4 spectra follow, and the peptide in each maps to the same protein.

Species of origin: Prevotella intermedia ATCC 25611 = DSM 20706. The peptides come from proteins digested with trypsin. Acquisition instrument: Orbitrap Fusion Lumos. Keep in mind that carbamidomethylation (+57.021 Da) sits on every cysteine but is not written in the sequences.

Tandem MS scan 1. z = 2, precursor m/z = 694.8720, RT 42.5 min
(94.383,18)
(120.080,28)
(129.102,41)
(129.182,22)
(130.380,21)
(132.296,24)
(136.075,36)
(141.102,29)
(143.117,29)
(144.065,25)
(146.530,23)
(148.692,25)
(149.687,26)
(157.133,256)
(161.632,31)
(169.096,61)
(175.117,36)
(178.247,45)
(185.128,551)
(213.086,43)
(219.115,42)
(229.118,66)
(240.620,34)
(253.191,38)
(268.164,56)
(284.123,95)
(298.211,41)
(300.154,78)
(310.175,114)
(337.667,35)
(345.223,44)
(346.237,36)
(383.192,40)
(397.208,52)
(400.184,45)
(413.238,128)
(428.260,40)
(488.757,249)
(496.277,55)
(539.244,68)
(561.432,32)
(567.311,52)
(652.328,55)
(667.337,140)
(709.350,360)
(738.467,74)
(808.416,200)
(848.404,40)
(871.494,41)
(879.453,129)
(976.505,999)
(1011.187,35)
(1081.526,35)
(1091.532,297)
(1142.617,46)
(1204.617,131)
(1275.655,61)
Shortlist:
1. IAIDPAVGLNDYK | near certain
Annotation: y2 = 310.175, y4 = 539.244, y5 = 652.328, y6 = 709.350, y7 = 808.416, y8 = 879.453, y9 = 976.505, y9++ = 488.757, y10 = 1091.532, y11 = 1204.617, y12 = 1275.655, b2 = 185.128, b3 = 298.211, b4 = 413.238, y1-H2O = 129.102, a2 = 157.133, int. PA-CO = 141.102, int. PA = 169.096, int. DP = 213.086, int. ID = 229.118, int. PAV = 268.164, int. DPA = 284.123, int. AID = 300.154, int. DPAV = 383.192, int. AIDP = 397.208, int. GLND = 400.184, Imm-Y = 136.075

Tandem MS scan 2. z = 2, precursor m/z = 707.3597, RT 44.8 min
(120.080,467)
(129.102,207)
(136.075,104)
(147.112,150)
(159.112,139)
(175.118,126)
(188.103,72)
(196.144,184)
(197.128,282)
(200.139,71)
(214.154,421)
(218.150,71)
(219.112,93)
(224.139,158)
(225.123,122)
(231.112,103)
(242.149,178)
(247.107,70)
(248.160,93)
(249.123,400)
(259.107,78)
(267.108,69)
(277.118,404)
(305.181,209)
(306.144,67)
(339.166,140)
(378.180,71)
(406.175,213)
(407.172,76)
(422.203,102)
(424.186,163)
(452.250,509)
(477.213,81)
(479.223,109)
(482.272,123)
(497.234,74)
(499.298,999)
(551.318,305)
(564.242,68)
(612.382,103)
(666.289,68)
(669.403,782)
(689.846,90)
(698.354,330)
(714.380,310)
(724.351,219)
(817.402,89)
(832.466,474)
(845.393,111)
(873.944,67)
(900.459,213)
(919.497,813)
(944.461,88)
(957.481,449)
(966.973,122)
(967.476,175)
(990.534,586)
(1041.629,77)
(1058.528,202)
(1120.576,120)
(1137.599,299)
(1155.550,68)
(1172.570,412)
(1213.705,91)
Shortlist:
1. EFFASYGIPVQR | near certain
Annotation: y1 = 175.118, y4 = 499.298, y5 = 612.382, y6 = 669.403, y7 = 832.466, y8 = 919.497, y9 = 990.534, y10 = 1137.599, b2 = 277.118, b3 = 424.186, y4-NH3 = 482.272, y10-NH3 = 1120.576, b2-H2O = 259.107, b3-H2O = 406.175, b4-H2O = 477.213, b5-H2O = 564.242, a2 = 249.123, prec-H2O++ = 698.354, int. PV = 197.128, int. FA = 219.112, int. FAS = 306.144, Imm-F = 120.080, Imm-Y = 136.075

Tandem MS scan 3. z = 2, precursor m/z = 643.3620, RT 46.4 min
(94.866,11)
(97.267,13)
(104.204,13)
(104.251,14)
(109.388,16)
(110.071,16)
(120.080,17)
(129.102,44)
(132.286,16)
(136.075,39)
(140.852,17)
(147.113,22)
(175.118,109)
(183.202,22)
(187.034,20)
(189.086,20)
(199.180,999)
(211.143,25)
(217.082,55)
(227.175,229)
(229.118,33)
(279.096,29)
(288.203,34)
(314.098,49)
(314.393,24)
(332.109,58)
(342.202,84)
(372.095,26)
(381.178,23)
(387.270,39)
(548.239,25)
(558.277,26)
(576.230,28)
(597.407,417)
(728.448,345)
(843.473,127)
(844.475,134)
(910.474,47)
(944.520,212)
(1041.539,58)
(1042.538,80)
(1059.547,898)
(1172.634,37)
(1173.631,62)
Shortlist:
1. LIDTDMPIVIR | near certain
Annotation: y1 = 175.118, y2 = 288.203, y3 = 387.270, y5 = 597.407, y6 = 728.448, y7 = 843.473, y8 = 944.520, y9 = 1059.547, y10 = 1172.634, b2 = 227.175, b3 = 342.202, b5 = 558.277, y9-H2O = 1041.539, a2 = 199.180, int. DT-CO = 189.086, int. PI = 211.143, int. DT = 217.082, int. ID = 229.118, int. DTD-H2O = 314.098, int. DTD = 332.109, y7 M+1 = 844.475

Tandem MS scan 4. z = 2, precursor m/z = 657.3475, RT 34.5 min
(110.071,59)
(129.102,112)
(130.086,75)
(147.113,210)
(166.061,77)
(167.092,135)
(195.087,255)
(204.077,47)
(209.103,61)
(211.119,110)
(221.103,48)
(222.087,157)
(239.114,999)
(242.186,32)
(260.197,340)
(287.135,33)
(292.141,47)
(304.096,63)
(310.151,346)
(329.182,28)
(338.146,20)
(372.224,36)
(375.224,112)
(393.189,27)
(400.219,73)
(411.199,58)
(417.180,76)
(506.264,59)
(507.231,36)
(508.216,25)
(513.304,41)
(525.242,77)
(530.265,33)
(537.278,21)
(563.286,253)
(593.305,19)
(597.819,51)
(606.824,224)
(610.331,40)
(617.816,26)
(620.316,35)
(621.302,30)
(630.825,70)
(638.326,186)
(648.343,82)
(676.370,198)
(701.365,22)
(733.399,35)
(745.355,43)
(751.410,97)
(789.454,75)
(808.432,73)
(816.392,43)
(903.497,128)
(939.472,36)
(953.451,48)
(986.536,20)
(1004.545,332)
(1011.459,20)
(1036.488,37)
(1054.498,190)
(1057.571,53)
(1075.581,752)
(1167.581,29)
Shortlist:
1. THATNILGMDIK | near certain
Annotation: y1 = 147.113, y2 = 260.197, y3 = 375.224, y4 = 506.264, y5 = 563.286, y6 = 676.370, y7 = 789.454, y8 = 903.497, y9 = 1004.545, y10 = 1075.581, y11++ = 606.824, b2 = 239.114, b3 = 310.151, b4 = 411.199, b5 = 525.242, b6 = 638.326, b7 = 751.410, b8 = 808.432, b9 = 939.472, b10 = 1054.498, b11 = 1167.581, y1-H2O = 129.102, y1-NH3 = 130.086, y2-H2O = 242.186, y9-H2O = 986.536, y10-H2O = 1057.571, y11-H2O++ = 597.819, b2-H2O = 221.103, b3-H2O = 292.141, b4-H2O = 393.189, b5-H2O = 507.231, b5-NH3 = 508.216, b6-H2O = 620.316, b6-NH3 = 621.302, b7-H2O = 733.399, b10-H2O = 1036.488, a2 = 211.119, a6 = 610.331, prec-H2O++ = 648.343, int. HA = 209.103, int. ATN = 287.135, int. GMD = 304.096, int. TNI = 329.182, int. ATNI = 400.219, int. LGMD = 417.180, Imm-H = 110.071

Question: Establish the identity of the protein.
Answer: Succinate--CoA ligase [ADP-forming] subunit beta (sucC, A0A1P8JJ18).

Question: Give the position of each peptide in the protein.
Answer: EFFASYGIPVQR (10-21), THATNILGMDIK (71-82), IAIDPAVGLNDYK (140-152), LIDTDMPIVIR (331-341).

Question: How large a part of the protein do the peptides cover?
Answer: Covered residues: 48/377 (13%).